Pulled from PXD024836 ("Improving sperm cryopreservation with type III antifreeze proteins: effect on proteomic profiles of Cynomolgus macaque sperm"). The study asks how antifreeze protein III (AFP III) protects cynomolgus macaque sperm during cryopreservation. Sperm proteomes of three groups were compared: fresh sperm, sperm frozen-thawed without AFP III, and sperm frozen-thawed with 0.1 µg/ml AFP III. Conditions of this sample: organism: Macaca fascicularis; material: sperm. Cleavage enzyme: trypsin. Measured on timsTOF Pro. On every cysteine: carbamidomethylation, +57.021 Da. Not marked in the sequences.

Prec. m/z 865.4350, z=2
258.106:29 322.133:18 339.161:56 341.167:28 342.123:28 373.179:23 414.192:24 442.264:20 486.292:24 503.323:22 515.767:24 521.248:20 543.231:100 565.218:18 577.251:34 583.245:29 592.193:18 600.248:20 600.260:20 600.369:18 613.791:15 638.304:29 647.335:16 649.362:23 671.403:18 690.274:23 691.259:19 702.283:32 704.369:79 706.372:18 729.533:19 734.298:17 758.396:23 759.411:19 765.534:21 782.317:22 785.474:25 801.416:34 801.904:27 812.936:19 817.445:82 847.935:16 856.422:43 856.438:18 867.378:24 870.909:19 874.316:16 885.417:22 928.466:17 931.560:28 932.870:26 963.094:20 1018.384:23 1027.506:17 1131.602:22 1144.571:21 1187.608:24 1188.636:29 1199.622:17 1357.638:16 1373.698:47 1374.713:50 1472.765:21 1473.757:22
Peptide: EQVGEGEALLGMDLLR
Estimated probability: 90%
Could also be: none found
Monoisotopic mass: 1728.8716 Da; Cleavages seen: 7 of 15; Order taken from the database: E1-Q2, E7-L9, G11-R16
Matched peaks: b2 258.106; b3-18 339.161; b4 414.192; b5 543.231; b6 600.260; y6 704.369; b8-18 782.317; y7 817.445; p-18^2+ 856.438; y13 1373.698; y13 isotope 1374.713; y14 1472.765; y14 isotope 1473.757